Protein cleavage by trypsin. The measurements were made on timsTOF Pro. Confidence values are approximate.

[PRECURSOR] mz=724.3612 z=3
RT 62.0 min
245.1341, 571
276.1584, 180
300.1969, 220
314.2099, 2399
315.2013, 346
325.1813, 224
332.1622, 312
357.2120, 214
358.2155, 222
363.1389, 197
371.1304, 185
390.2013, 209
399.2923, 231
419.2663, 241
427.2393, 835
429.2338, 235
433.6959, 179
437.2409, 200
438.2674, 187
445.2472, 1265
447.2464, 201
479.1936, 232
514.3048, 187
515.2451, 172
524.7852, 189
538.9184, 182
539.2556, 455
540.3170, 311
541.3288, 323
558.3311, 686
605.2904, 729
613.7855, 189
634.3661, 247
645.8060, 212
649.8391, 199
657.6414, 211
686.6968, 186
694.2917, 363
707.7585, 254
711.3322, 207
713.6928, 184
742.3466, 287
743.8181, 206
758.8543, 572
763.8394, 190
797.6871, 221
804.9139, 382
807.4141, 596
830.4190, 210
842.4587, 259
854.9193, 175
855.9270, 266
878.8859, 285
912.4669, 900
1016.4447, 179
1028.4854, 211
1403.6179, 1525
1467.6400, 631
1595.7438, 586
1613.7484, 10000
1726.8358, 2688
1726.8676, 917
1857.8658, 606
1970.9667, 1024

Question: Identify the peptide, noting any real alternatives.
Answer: SIIMLPIGGFDDGLHSQNEK
How sure: very high, 99%
Lower-ranked matches: -

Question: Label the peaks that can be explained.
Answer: y15 (1613.7484); y16 (1726.8358); b3 (314.2099); y13 (1403.6179); b4 (445.2472); y18 (1970.9667); y8 (912.4669); b4-H2O (427.2393); y5 (605.2904); b5 (558.3311); y17 (1857.8658); y15-H2O (1595.7438); y14(2+) (758.8543); IM internal (245.1341); b5-H2O (540.3170); y6 (742.3466); IIM internal (358.2155); y3 (390.2013); y2 (276.1584); y16-H2O(2+) (854.9193)

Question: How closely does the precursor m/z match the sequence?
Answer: The mass error is -5.1 ppm, as the calculated m/z is 724.3649.

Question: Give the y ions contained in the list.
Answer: y2, y3, y5, y6, y8, y13, y14, y15, y16, y17 and y18.